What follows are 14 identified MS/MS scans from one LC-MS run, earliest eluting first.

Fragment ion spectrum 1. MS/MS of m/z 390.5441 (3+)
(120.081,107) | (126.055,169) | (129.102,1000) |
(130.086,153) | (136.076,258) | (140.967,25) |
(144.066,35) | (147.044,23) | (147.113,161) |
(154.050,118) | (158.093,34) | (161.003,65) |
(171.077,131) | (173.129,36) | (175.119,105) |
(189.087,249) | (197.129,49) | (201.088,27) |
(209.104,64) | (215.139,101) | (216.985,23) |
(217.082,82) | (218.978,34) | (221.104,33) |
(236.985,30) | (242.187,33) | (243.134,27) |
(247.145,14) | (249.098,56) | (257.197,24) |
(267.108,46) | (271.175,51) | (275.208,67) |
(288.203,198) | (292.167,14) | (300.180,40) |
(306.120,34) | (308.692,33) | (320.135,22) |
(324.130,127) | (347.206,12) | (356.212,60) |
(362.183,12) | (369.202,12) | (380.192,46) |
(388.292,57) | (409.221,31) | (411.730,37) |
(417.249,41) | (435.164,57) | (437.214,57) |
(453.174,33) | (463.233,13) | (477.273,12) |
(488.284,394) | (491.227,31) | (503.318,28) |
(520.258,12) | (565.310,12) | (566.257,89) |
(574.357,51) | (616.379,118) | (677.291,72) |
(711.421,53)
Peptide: SELEHADIKK, 0.99
Chemical formula: C50H84N14O18 | Precursor mass error: +1.4 ppm | Backbone bonds with an ion: 7 of 9 | Protein: GMP synthase [glutamine-hydrolyzing] (guaA, Q73LZ4) | Measured neutral mass: 1168.610 Da
Peaks accounted for:
129.10  y1-H2O
189.09  a2
147.11  y1
130.09  y1-NH3
217.08  b2
275.21  y2
356.21  y6++
388.29  y3
711.42  y6
574.36  y5
411.73  y7-H2O++
503.32  y4
257.20  y2-H2O
477.27  y8++
347.21  y6-H2O++

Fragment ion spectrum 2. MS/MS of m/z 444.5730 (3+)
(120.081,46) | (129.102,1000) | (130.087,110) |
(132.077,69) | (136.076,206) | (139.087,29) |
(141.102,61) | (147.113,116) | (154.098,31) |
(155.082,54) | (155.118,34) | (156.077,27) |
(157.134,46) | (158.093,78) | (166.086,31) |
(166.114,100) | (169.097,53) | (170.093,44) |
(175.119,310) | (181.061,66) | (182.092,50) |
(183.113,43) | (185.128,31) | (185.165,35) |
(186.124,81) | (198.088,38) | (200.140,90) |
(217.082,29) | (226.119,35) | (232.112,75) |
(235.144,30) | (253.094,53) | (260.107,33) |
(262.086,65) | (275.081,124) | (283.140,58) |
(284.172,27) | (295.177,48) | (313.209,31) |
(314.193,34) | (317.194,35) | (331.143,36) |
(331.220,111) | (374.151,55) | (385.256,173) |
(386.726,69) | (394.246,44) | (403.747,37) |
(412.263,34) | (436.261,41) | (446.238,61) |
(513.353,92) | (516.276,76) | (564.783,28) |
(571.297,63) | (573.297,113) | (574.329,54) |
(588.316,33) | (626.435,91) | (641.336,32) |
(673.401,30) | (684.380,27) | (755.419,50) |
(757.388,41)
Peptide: GKNC[+57.0215]VAIAADRR selected as M+1, 0.90
Chemical formula: C53H95N21O17S | Backbone bonds with an ion: 7 of 11 | Measured neutral mass: 1330.697 Da (M+1 peak)
Peaks accounted for:
175.12  y1
573.30  y10++
331.22  y2
166.11  y2++
186.12  b2
158.09  y1-NH3
516.28  y9++
386.73  y7++
571.30  y5-NH3
283.14  b3-NH3
374.15  int. NC[+57.0215]V
169.10  b2-NH3
755.42  y7-NH3
436.26  y8++
331.14  int. C[+57.0215]VA
314.19  y2-NH3
588.32  y5
313.21  y2-H2O
564.78  y10-NH3++
684.38  y6-NH3

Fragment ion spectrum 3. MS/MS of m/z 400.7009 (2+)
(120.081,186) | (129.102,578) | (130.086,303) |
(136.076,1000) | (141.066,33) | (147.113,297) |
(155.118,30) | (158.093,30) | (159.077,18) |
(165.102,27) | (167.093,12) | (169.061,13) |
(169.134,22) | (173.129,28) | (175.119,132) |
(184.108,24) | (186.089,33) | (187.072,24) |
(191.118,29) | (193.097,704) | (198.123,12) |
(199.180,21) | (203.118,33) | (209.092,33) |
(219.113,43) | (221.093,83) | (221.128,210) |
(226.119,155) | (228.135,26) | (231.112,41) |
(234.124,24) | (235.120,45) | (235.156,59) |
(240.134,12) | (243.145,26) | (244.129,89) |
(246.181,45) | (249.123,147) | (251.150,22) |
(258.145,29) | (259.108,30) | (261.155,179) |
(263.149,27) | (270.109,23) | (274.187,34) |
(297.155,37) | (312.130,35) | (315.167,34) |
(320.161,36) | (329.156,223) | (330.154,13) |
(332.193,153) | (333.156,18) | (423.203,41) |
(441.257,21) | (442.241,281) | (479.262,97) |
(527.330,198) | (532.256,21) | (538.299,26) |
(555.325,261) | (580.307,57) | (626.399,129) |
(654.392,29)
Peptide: GYTFANK, 0.99
Chemical formula: C37H53N9O11 | Precursor mass error: +1.0 ppm | Backbone bonds with an ion: 5 of 6 | Measured neutral mass: 799.387 Da
Peaks accounted for:
136.08  imm. Y
193.10  a2
129.10  y1-H2O
130.09  y1-NH3
147.11  y1
221.13  int. TF-CO
120.08  imm. F
261.16  y2
332.19  y3
249.12  int. TF
479.26  y4
244.13  y2-NH3
221.09  b2
580.31  y5
219.11  int. FA
231.11  int. TF-H2O
320.16  int. TFA
315.17  y3-NH3
186.09  int. AN
158.09  int. AN-CO
191.12  int. FA-CO
243.15  y2-H2O
333.16  int. FAN
240.13  y4++

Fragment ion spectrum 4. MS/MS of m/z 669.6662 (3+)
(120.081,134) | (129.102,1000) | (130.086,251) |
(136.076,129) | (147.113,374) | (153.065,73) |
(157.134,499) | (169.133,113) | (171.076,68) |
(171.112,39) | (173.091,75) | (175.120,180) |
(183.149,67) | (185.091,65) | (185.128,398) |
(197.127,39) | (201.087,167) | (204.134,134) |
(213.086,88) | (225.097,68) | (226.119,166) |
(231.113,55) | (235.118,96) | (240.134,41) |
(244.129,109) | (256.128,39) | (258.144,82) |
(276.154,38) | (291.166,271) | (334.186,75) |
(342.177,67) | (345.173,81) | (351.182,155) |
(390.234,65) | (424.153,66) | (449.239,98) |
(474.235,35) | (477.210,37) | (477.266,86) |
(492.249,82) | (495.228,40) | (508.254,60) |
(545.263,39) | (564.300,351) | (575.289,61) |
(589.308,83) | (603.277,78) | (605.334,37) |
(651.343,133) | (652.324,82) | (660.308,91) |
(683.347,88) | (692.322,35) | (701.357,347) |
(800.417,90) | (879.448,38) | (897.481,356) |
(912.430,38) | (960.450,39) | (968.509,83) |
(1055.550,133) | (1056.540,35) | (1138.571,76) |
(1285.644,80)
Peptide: IAETDKFM[+15.9949]SAPVHSSVSGK, 0.99
Chemical formula: C86H139N23O30S | Precursor mass error: -0.6 ppm | Backbone bonds with an ion: 11 of 18 | Protein: Ion-translocating oxidoreductase complex subunit C (nqrA, Q73PG1) | Measured neutral mass: 2005.977 Da
Peaks accounted for:
129.10  y1-H2O
157.13  a2
185.13  b2
147.11  y1
897.48  y9
564.30  y6
701.36  y7
291.17  y3
130.09  y1-NH3
201.09  int. AE
351.18  y7++
204.13  y2
120.08  imm. F
1055.55  y11
169.13  int. PV-CO
244.13  int. DK
449.24  y9++
683.35  y7-H2O
477.27  y5
968.51  y10
492.25  int. TDKF
173.09  int. AE-CO
334.19  int. PVH
225.10  int. HS
342.18  y7-H2O++
390.23  y4
508.25  int. PVHSS
256.13  int. SAP
197.13  int. PV

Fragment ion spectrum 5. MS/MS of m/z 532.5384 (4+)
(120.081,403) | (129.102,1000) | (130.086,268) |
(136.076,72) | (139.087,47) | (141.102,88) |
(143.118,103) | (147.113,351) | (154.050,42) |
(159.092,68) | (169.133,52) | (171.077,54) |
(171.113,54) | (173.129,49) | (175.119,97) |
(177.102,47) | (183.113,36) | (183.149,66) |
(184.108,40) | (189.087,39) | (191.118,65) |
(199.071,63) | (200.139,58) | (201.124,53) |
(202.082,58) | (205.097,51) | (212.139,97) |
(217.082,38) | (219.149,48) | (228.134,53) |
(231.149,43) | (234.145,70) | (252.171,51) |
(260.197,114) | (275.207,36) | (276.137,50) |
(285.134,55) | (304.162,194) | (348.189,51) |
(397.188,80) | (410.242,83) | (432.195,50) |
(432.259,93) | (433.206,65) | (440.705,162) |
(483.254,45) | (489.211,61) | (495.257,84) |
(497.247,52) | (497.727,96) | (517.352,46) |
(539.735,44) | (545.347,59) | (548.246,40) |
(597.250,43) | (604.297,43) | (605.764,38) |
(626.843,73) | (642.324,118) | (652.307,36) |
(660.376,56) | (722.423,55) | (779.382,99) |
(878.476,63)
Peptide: KVFGIDTNSSSRPNHNIIK, 0.90
Chemical formula: C92H151N29O29 | Precursor mass error: +0.6 ppm | Backbone bonds with an ion: 6 of 18 | Protein: Iron compound ABC transporter, periplasmic iron compound-binding protein, putative (TDE_2234, Q73KI4) | Measured neutral mass: 2126.124 Da
Peaks accounted for:
129.10  y1-H2O
120.08  imm. F
147.11  y1
130.09  y1-NH3
260.20  y2
432.26  b4
626.84  y11++
433.21  int. FGID
545.35  b5
660.38  b6
517.35  a5

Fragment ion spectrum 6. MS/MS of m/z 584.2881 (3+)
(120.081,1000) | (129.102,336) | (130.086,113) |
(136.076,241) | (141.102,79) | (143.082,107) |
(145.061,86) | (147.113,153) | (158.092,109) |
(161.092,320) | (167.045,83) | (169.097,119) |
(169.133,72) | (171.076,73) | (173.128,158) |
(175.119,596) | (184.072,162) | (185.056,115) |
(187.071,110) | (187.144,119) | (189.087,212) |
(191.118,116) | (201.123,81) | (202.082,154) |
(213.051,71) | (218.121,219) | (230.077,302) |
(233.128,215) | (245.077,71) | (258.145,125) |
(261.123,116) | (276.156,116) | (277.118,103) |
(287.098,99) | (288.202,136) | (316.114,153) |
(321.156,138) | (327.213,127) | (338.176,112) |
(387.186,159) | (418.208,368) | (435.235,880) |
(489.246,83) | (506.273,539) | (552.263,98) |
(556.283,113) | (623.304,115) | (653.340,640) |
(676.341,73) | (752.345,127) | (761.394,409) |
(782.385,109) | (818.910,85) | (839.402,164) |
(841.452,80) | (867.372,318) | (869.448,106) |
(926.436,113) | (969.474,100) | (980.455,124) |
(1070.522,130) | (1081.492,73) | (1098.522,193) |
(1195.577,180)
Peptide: NDGLRPATSGEFAPYR, 0.99
Chemical formula: C76H115N23O25 | Precursor mass error: -0.6 ppm | Backbone bonds with an ion: 13 of 15 | Protein: Antigen, putative (TDE_2242, Q73KH6) | Measured neutral mass: 1749.842 Da
Peaks accounted for:
120.08  imm. F
435.24  y3
653.34  b6
175.12  y1
506.27  y4
761.39  y14++
418.21  y3-NH3
230.08  b2
136.08  imm. Y
218.12  y3++
233.13  int. PY-CO
1098.52  b11
1195.58  y11
839.40  y7
202.08  a2
321.16  y2-NH3
1070.52  a11
327.21  int. GLR
169.10  int. PA
261.12  int. PY
556.28  b5
926.44  y8
187.07  int. GE
158.09  y1-NH3
782.39  y6
277.12  int. EF
969.47  b10
287.10  b3
145.06  int. SG
818.91  y15++
489.25  y4-NH3
141.10  int. PA-CO
676.34  y12++
1081.49  b11-NH3
213.05  b2-NH3
Apparently also in the isolation window: TSIDEAFEEK, charge 2, m/z 584.77; its peaks: y1 147.11, b2 189.09, y2 276.16, y4 552.26, y5 623.30, y6 752.35, y7 867.37, y8 980.46

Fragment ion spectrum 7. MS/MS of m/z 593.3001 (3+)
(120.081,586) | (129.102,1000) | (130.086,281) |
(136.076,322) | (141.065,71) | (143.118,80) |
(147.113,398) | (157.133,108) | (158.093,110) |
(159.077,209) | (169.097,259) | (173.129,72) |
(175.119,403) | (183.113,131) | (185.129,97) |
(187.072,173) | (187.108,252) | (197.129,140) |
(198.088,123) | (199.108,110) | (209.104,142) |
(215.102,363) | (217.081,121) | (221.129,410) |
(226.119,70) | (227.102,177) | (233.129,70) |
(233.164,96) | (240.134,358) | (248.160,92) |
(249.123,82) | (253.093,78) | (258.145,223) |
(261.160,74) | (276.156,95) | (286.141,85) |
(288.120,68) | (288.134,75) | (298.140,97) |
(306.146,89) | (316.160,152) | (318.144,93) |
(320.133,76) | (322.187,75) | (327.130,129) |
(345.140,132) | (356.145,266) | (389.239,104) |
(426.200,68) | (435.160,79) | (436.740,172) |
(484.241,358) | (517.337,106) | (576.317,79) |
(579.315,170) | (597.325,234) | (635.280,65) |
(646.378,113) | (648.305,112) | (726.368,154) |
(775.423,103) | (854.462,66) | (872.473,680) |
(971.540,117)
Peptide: VDTFGTGEVPEEKIEK, 0.99
Chemical formula: C78H124N18O29 | Precursor mass error: +0.2 ppm | Backbone bonds with an ion: 10 of 15 | Protein: S-adenosylmethionine synthase (metK, Q73JR4) | Measured neutral mass: 1776.878 Da
Peaks accounted for:
129.10  y1-H2O
872.47  y7
120.08  imm. F
147.11  y1
215.10  b2
484.24  int. PEEK
130.09  y1-NH3
356.15  int. PEE
187.11  a2
597.33  int. PEEKI
258.15  y2-H2O
436.74  y7++
579.32  y10++
726.37  int. PEEKIE
345.14  int. GTGE
971.54  y8
646.38  y5
517.34  y4
389.24  y3
775.42  y6
298.14  b3-H2O
276.16  y2
306.15  int. TFG
286.14  int. GEV
288.13  int. TFG-H2O
288.12  int. TGE
854.46  y7-H2O

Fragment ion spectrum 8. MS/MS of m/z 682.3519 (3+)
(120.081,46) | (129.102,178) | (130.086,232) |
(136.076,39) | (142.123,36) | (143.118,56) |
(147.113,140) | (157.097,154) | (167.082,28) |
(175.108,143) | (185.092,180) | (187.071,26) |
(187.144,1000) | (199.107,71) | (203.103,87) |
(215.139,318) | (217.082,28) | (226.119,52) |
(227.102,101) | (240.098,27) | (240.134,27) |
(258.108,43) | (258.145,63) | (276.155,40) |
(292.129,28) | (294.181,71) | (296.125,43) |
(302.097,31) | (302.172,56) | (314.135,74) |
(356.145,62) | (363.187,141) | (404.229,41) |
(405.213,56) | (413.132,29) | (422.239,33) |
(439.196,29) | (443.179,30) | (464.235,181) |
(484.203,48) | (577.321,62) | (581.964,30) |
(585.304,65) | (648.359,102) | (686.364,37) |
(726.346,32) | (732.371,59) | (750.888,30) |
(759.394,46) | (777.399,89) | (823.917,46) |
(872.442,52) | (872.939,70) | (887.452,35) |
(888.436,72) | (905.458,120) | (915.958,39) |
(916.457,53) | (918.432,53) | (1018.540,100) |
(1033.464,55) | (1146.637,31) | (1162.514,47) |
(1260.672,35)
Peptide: TLSPEEQNKIQEALTSEK, 0.99
Chemical formula: C86H145N23O34 | Precursor mass error: +0.7 ppm | Backbone bonds with an ion: 15 of 17 | Protein: Lipoprotein, putative (TDE_1356, Q73N00) | Measured neutral mass: 2044.034 Da
Peaks accounted for:
187.14  a2
215.14  b2
130.09  y1-NH3
464.24  y4
185.09  int. SP
129.10  y1-H2O
157.10  int. SP-CO
363.19  y3
147.11  y1
905.46  y8
648.36  y6
227.10  int. PE
1018.54  y9
777.40  y7
314.14  int. SPE
888.44  y8-NH3
199.11  int. PE-CO
872.94  y15++ 13C
258.15  y2-H2O
577.32  y5
356.15  int. PEE
302.17  b3
916.46  y16++ 13C
872.44  y15++
484.20  int. PEEQ
823.92  y14++
759.39  y13++
258.11  int. EQ
296.13  int. SPE-H2O
276.16  y2
915.96  y16++
686.36  y12-NH3++
1260.67  y11
887.45  y8-H2O
726.35  int. PEEQNK
1146.64  y10
443.18  int. SPEE
750.89  y13-NH3++
581.96  y15+++
167.08  int. SP-H2O
217.08  int. SE
240.10  int. EQ-H2O
Apparently also in the isolation window: TTEDGEFYQFK, charge 2, m/z 682.80; its peaks: b2 203.10, y2 294.18, y3 422.24, y4 585.30, y5 732.37, y7 918.43, y8 1033.46

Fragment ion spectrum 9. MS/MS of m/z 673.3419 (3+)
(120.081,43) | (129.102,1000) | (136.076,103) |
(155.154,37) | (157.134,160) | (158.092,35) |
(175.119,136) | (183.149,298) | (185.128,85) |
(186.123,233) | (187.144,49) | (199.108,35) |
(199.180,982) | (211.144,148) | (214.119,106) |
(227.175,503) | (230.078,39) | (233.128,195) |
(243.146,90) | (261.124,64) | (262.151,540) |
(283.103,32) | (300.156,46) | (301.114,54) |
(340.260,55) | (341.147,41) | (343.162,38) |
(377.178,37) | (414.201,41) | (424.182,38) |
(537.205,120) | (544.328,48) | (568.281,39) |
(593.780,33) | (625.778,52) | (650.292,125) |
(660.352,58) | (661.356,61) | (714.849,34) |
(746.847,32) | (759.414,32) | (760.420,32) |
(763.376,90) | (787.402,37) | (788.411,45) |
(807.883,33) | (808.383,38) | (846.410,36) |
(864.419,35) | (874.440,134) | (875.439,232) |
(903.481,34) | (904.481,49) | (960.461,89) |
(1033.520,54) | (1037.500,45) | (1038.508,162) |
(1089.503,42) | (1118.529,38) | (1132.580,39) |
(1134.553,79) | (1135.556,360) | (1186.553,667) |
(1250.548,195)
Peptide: LILADGGKPENM[+15.9949]IIC[+57.0215]DSR, 0.99
Chemical formula: C84H144N24O29S2 | Precursor mass error: +3.3 ppm | Backbone bonds with an ion: 10 of 17 | Protein: Malate dehydrogenase (TDE_2446, Q73JN6) | Measured neutral mass: 2017.004 Da
Peaks accounted for:
199.18  a2
1186.55  y10-CH4SO
262.15  y2
227.18  b2
1250.55  y10
175.12  y1
650.29  y5
537.21  y4
243.15  int. GGK
763.38  y6
960.46  y8-CH4SO
340.26  b3
301.11  int. ADGG
625.78  y10++
300.16  int. LAD
1089.50  y9-CH4SO
341.15  int. PEN
230.08  int. DGG
377.18  y3
846.41  y7-CH4SO
158.09  y1-NH3
714.85  y13-CH4SO++
593.78  y10-CH4SO++
746.85  y13++

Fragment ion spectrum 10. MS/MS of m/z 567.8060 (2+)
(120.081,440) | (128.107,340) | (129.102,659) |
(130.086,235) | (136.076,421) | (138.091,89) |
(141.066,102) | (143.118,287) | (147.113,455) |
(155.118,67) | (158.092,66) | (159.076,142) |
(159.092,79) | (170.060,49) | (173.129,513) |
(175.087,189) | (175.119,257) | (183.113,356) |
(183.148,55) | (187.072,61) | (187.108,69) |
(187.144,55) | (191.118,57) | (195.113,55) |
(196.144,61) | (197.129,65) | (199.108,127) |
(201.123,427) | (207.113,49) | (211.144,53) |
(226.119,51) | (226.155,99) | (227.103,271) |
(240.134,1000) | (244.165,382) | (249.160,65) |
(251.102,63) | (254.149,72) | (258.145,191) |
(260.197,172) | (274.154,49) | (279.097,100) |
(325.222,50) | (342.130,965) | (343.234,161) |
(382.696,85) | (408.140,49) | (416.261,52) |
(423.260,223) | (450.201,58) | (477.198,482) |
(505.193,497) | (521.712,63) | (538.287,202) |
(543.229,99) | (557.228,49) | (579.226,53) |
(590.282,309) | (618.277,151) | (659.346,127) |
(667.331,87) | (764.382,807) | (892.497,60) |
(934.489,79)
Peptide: VTGIPEDYLK, 0.99
Chemical formula: C52H83N11O17 | Precursor mass error: +0.5 ppm | Backbone bonds with an ion: 8 of 9 | Protein: protein-glutamate O-methyltransferase (cheR, Q73PZ7) | Measured neutral mass: 1133.597 Da
Peaks accounted for:
240.13  b3-H2O
342.13  int. PED
764.38  y6
129.10  y1-H2O
173.13  a2
505.19  int. PEDY
147.11  y1
201.12  b2
136.08  imm. Y
183.11  b2-H2O
227.10  int. PE
130.09  y1-NH3
423.26  y3
538.29  y4
258.15  b3
260.20  y2
618.28  int. PEDYL
159.08  int. TG
199.11  int. PE-CO
141.07  int. TG-H2O
279.10  int. DY
667.33  y5
382.70  y6++
934.49  y8
251.10  int. DY-CO
183.15  int. IP-CO
211.14  int. IP
408.14  int. EDY

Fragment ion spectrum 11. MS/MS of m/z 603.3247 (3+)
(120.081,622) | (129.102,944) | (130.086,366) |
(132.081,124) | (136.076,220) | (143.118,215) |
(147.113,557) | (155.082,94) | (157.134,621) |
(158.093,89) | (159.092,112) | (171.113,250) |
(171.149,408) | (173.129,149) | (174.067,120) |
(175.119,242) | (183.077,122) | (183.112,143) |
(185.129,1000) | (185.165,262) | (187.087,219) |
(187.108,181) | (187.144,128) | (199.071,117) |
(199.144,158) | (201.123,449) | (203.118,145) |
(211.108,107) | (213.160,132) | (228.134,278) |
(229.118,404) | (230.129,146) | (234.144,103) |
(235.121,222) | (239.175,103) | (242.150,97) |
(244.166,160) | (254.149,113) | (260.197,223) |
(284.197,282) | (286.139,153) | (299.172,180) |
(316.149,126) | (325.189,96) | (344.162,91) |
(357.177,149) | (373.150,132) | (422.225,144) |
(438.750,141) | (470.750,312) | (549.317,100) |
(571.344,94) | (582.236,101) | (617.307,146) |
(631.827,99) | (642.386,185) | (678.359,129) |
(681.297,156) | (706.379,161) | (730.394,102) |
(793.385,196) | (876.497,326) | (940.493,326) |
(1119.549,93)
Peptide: LAVVEAGLDPHAM[+15.9949]EVLK, 0.90
Chemical formula: C80H134N20O25S | Precursor mass error: -1.5 ppm | Backbone bonds with an ion: 7 of 16 | Protein: CpXC domain-containing protein (TDE_2183, Q73KN4) | Measured neutral mass: 1806.952 Da
Peaks accounted for:
185.13  b2
129.10  y1-H2O
157.13  a2
147.11  y1
130.09  y1-NH3
876.50  y8-CH4SO
940.49  y8
470.75  y8++
284.20  b3
260.20  y2
642.39  y6-CH4SO
706.38  y6
286.14  int. GLD
357.18  int. VEAG
422.23  y7++
438.75  y8-CH4SO++
582.24  int. PHAM[+15.9949]E
242.15  int. AGL
571.34  y5-CH4SO

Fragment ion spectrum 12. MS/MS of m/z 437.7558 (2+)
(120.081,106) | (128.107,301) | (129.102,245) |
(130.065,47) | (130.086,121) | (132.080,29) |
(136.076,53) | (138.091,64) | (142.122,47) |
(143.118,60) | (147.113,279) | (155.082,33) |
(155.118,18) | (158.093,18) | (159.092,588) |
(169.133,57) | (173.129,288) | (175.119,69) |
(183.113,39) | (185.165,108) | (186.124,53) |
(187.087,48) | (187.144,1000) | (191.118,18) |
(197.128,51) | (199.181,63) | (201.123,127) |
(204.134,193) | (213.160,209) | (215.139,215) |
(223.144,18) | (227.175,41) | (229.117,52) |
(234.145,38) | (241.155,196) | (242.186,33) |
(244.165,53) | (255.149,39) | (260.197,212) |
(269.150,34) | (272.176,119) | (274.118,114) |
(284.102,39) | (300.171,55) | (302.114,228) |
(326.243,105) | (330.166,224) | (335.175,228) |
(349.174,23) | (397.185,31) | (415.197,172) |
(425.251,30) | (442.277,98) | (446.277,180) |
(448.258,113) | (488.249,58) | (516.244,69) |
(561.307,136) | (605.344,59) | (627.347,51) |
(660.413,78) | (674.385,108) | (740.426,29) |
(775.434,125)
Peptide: VTIDWLK, 0.99
Chemical formula: C42H67N9O11 | Precursor mass error: +1.2 ppm | Backbone bonds with an ion: 6 of 6 | Protein: 8-amino-7-oxononanoate synthase (TDE_2194, Q73KM3) | Measured neutral mass: 873.497 Da
Peaks accounted for:
159.09  imm. W
173.13  a2
147.11  y1
129.10  y1-H2O
330.17  int. TID
260.20  y2
446.28  y3
415.20  int. IDW
561.31  y4
201.12  b2
775.43  y6
130.09  y1-NH3
674.39  y5
516.24  int. TIDW
183.11  b2-H2O
242.19  y2-H2O

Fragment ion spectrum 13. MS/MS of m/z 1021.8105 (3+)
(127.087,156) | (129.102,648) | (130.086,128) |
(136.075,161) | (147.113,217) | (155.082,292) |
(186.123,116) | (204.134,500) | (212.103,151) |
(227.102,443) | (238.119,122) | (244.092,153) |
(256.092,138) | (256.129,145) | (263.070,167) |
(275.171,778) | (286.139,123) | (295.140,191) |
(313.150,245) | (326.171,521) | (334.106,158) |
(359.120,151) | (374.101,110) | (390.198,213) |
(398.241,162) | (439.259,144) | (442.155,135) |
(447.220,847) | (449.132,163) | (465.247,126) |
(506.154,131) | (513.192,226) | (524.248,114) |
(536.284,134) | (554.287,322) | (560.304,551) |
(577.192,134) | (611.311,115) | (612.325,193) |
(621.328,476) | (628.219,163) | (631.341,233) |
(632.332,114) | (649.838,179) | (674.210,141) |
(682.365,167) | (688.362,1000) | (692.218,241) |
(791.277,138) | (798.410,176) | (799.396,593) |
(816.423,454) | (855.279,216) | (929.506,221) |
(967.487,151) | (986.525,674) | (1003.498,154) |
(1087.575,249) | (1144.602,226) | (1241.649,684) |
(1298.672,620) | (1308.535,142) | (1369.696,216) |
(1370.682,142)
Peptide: GGEDM[+15.9949]ADYKPEVIDGTAGPGTGIQGALGDAGK, 0.99
Chemical formula: C128H203N35O50S | Precursor mass error: -1.4 ppm | Backbone bonds with an ion: 23 of 31 | Protein: Glycine reductase complex selenoprotein GrdB2 (grdB-2, Q73KU8) | Measured neutral mass: 3062.410 Da
Peaks accounted for:
688.36  y8
447.22  y5
275.17  y3
1241.65  y14
986.53  y11
129.10  y1-H2O
1298.67  y15
799.40  y9-NH3
560.30  y6
326.17  int. PEV
204.13  y2
621.33  y14++
816.42  y9
227.10  int. PE
155.08  int. GP
1087.58  y12
313.15  int. GPGT
692.22  b7
631.34  y7
513.19  b6-CH4SO
1144.60  y13
929.51  y10
147.11  y1
1369.70  y16
855.28  b8
390.20  y4
612.33  y14-H2O++
649.84  y15++
798.41  y9-H2O
263.07  int. DM[+15.9949]
628.22  b7-CH4SO
449.13  int. GEDM[+15.9949]
136.08  imm. Y
334.11  int. DM[+15.9949]A
127.09  int. GP-CO
244.09  b3
212.10  int. GPG
359.12  b4
256.13  int. PGT
439.26  int. PEVI
1308.54  b12
674.21  b7-H2O
442.16  b5-CH4SO
577.19  b6
506.15  b5
130.09  y1-NH3
286.14  int. IDG
238.12  int. PGT-H2O
186.12  y2-H2O

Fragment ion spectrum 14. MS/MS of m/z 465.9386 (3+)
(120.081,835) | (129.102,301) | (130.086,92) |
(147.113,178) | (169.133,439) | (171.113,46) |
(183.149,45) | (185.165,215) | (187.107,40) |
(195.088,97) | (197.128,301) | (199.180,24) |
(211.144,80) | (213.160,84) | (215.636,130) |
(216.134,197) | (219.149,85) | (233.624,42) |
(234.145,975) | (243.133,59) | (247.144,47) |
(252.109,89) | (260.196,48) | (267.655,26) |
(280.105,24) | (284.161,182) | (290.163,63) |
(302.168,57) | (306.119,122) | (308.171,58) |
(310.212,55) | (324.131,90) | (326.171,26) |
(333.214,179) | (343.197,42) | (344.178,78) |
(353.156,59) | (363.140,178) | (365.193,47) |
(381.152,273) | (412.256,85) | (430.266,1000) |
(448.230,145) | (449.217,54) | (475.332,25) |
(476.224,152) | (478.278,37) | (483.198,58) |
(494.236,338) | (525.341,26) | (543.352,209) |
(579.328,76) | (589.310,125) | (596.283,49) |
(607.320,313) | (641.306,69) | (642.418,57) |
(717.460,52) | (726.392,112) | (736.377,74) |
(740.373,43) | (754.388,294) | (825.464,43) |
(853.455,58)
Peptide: EGHGILFVIPVSK, 0.99
Chemical formula: C66H106N16O17 | Precursor mass error: +1.3 ppm | Backbone bonds with an ion: 10 of 12 | Protein: Regulatory protein, P-II family (TDE_0322, Q73QX1) | Measured neutral mass: 1394.794 Da
Peaks accounted for:
430.27  y4
234.15  y2
120.08  imm. F
169.13  int. PV-CO
494.24  b5
607.32  b6
129.10  y1-H2O
197.13  int. PV
754.39  b7
381.15  b4
185.17  int. VI-CO
543.35  y5
216.13  y2-H2O
284.16  int. PVS
333.21  y3
147.11  y1
363.14  b4-H2O
476.22  b5-H2O
215.64  y4++
589.31  b6-H2O
306.12  b3-H2O
726.39  a7
195.09  int. GH
130.09  y1-NH3
324.13  b3
252.11  int. GHG
219.15  int. FV-CO
412.26  y4-H2O
213.16  int. VI
211.14  int. IP
579.33  a6
736.38  b7-H2O
353.16  a4
308.17  int. HGI
853.46  b8
642.42  y6
310.21  int. VIP
247.14  int. FV
365.19  int. GHGI
171.11  int. GI
183.15  int. IP-CO
825.46  a8
187.11  int. VS
525.34  y5-H2O

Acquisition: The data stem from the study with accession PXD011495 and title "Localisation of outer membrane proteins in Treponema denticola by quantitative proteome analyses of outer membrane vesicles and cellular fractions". Material from Treponema denticola ATCC 35405 was analysed. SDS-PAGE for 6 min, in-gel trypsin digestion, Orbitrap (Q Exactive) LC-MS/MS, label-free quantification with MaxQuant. Recorded for this sample: strain: ATCC 35405. The digest was prepared with trypsin. The experiment used Q Exactive as its mass spectrometer.